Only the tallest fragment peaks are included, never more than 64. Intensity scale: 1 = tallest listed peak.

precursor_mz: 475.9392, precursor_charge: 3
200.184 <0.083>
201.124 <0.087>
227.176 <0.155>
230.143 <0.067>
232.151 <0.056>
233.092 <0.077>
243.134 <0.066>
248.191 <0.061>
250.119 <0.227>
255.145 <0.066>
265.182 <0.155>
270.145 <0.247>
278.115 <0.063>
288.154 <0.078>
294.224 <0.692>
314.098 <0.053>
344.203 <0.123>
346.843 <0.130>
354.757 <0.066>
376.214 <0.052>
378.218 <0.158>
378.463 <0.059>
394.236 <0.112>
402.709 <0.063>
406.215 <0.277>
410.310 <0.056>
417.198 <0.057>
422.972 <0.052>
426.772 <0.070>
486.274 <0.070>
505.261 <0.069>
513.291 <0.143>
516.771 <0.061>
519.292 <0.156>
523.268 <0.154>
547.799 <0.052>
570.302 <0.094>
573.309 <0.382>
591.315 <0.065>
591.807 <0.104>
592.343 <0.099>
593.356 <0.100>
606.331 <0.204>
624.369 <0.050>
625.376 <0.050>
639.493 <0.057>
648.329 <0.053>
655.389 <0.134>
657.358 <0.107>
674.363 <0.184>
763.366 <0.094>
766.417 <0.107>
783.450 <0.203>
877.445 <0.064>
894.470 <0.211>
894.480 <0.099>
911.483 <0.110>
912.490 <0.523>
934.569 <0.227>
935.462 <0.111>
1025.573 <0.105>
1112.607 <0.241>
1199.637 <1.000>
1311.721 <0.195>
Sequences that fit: {"IISSIEQK[+4.0251]EENK[+4.0251]": 0.99}
Modifications: a SILAC label on K8 and a SILAC label on K12
Molecular formula: C60H96[2H]8N16O23
Calculated monoisotopic mass: 1424.7962 Da
Matched intensity: 41%
Organism: Homo sapiens
Matched peaks: 1199.64 -> y10, 912.49 -> y7, 270.15 -> int. ISS-H2O, 1112.61 -> y9, 783.45 -> y6, 265.18 -> y2, 227.18 -> b2, 523.27 -> y4, 513.29 -> y8(2+), 655.39 -> y5, 766.42 -> y6-NH3, 1025.57 -> y8, 591.81 -> y10-NH3(2+), 894.48 -> y7-H2O, 288.15 -> int. ISS, 505.26 -> y4-H2O, 591.32 -> y10-H2O(2+), 417.20 -> int. SSIE, 376.21 -> y3-H2O, 547.80 -> y9-H2O(2+)

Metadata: Species: Homo sapiens. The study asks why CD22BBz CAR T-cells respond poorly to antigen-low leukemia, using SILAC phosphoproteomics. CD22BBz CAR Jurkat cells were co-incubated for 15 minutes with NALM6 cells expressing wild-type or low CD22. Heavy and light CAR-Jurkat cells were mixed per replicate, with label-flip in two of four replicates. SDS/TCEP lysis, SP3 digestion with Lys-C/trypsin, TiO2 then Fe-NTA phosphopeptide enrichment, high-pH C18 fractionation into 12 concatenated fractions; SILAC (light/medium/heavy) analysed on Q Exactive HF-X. Enzyme used for proteolysis: trypsin. The spectra were recorded on Q Exactive HF-X. Note that fragments of known charge are reported as if singly charged.